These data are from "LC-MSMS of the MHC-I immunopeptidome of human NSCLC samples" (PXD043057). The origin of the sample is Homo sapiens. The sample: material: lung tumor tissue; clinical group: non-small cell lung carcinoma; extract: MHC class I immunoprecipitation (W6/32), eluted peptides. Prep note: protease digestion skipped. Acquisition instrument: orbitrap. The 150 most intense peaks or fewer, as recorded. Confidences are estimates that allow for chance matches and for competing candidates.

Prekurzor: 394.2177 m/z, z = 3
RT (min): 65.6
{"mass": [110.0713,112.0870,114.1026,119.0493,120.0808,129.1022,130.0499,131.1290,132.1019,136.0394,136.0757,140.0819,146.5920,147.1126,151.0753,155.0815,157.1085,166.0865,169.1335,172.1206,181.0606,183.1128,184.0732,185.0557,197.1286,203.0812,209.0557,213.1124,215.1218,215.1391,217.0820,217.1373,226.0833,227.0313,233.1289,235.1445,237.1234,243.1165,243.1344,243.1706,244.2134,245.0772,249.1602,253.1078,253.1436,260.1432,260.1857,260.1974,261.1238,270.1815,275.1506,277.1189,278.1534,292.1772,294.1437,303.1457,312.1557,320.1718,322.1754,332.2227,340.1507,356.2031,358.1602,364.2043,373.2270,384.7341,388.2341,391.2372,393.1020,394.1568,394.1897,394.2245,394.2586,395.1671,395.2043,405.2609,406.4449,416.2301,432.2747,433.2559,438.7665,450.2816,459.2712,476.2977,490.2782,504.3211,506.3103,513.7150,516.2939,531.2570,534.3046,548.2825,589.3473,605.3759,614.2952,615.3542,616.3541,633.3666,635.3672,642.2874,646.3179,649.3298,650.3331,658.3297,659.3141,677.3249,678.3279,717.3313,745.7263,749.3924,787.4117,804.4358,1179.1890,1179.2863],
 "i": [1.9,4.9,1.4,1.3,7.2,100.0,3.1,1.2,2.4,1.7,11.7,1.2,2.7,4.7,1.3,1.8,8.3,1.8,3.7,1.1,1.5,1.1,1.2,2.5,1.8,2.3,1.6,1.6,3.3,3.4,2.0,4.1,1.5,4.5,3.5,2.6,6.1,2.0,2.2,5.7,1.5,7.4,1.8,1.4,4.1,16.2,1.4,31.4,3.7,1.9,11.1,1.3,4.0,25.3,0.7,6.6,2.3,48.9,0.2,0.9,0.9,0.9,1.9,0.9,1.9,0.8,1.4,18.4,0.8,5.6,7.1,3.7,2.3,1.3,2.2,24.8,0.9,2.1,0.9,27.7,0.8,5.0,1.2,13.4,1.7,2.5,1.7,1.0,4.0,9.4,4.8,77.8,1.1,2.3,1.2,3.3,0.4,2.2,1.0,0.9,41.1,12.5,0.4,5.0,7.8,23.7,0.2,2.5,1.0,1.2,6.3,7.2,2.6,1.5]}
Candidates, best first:
1. RYLDELMKL	0.99
Modifications: none | Molecular formula: C53H89N13O15S | Theoretical neutral mass: 1179.6322 Da | Cleavages seen: 7 of 8
What each peak is: 132.10: y1 +L, 260.20: y2 +K, 391.24: y3 +M, 504.32: y4 +L, 633.37: y5 +E, 320.17: b2 +RY, 433.26: b3 +L, 548.28: b4 +D, 677.32: b5 +E, 243.17: y2-NH3, 373.23: y3-H2O, 615.35: y5-H2O, 303.15: b2-NH3, 416.23: b3-NH3, 531.26: b4-NH3, 659.31: b5-H2O, 292.18: a2, 405.26: a3, 649.33: a5, 215.14: internal-EL-CO, 217.08: internal-DE-CO, 243.13: internal-EL, 245.08: internal-DE, 260.14: internal-MK, 340.15: internal-LDE-H2O, 358.16: internal-LDE, 112.09: imm(R-NH3), 136.08: imm(Y), 616.35: y5-H2O 13C, 650.33: a5 13C, 678.33: b5 13C